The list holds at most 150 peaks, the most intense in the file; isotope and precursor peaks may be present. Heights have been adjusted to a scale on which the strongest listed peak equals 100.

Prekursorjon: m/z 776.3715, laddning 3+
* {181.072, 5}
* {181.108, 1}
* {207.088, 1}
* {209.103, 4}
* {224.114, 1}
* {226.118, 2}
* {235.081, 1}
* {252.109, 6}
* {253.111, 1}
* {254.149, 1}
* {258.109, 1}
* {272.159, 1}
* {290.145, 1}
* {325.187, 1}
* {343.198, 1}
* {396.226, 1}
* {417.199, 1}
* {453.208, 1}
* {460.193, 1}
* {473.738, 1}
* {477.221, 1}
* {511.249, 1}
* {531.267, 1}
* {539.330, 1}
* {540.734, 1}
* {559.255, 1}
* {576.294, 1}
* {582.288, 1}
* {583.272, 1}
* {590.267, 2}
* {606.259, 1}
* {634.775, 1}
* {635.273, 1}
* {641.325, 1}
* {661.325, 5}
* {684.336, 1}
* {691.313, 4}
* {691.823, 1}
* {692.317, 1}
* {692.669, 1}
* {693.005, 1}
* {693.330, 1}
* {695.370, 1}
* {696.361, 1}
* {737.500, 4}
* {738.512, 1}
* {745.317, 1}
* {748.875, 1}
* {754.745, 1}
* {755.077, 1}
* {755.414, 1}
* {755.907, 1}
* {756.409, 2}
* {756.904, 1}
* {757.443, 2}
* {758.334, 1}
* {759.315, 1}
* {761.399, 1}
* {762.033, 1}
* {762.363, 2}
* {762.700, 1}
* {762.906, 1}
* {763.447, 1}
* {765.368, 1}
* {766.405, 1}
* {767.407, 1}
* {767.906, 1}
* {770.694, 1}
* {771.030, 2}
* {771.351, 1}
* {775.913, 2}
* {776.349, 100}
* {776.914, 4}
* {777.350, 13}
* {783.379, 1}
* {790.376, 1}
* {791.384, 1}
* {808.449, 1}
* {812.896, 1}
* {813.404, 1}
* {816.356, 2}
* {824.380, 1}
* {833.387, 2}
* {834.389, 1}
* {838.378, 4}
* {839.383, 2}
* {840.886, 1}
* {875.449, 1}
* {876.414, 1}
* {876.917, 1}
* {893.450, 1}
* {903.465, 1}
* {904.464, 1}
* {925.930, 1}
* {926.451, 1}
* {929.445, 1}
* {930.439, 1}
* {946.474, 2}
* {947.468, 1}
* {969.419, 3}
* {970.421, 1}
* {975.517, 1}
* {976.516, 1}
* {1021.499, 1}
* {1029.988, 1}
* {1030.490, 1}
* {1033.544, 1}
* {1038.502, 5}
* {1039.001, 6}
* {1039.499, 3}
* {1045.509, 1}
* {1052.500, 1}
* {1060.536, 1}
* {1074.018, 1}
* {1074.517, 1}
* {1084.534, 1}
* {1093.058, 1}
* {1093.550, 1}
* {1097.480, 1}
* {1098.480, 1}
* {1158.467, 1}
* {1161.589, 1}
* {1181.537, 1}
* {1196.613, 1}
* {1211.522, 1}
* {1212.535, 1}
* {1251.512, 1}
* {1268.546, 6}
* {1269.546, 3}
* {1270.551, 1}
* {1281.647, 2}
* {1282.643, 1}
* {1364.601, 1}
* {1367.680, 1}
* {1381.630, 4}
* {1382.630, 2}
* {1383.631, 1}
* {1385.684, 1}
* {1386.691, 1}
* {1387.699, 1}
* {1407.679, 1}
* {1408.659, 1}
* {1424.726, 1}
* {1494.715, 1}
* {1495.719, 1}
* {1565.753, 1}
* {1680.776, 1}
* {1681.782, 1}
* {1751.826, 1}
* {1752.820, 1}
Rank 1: [+43.0058]-HAPQVADAILGNQMFTHYDR [firm, 99%]
Chemical formula: C101H151N31O31S
Theoretical neutral mass: 2326.0913 Da
Explained intensity: 36%
Protein's organism: Homo sapiens
Order not fixed by the main ion series: P3-Q4, D19-R20
Matched peaks: y2+ = 290.145 | y3+ = 453.208 | y4+ = 590.267 | y5+ = 691.313 | y6+ = 838.378 | y7+ = 969.419 | y8+ = 1097.480 | y9+ = 1211.522 | y9++ = 606.259 | y10+ = 1268.546 | y10++ = 634.775 | y11+ = 1381.630 | y12+ = 1494.715 | y13+ = 1565.753 | y13++ = 783.379 | y14+ = 1680.776 | y14++ = 840.886 | y15+ = 1751.826 | y15++ = 876.414 | y18++ = 1038.502 | y18+++ = 692.669 | y19++ = 1074.018 | b1+ = 181.072 | b2+ = 252.109 | b4+ = 477.221 | b5+ = 576.294 | b8+ = 833.387 | b8++ = 417.199 | b9+ = 946.474 | b9++ = 473.738 | y8-NH3++ = 540.734 | y10-NH3+ = 1251.512 | y11-NH3+ = 1364.601 | y18-NH3++ = 1029.988 | b4-NH3+ = 460.193 | b5-NH3+ = 559.255 | b7-NH3+ = 745.317 | b8-NH3+ = 816.356 | b9-NH3+ = 929.445 | a2+ = 224.114 | prec-NH3+++ = 770.694 | internal PQ = 226.118 | internal ADA = 258.109 | internal PQV = 325.187 | internal APQV = 396.226 | internal PQVAD = 511.249 | internal PQVADA = 582.288 | b2+ isotope = 253.111 | y10++ isotope = 635.273 | y5+ isotope = 692.317 | y18+++ isotope = 693.005 | prec-NH3+++ isotope = 771.030 | b8+ isotope = 834.389 | y6+ isotope = 839.383 | y15++ isotope = 876.917 | y7+ isotope = 970.421 | y18-NH3++ isotope = 1030.490 | y18++ isotope = 1039.001 | y18++ 2nd isotope = 1039.499 | y19++ isotope = 1074.517 | y8+ isotope = 1098.480 | y9+ isotope = 1212.535 | y10+ isotope = 1269.546 | y10+ 2nd isotope = 1270.551 | y11+ isotope = 1382.630 | y11+ 2nd isotope = 1383.631 | y12+ isotope = 1495.719 | y14+ isotope = 1681.782 | y15+ isotope = 1752.820

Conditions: This sample is of Homo sapiens origin. Fragmentation mode: HCD.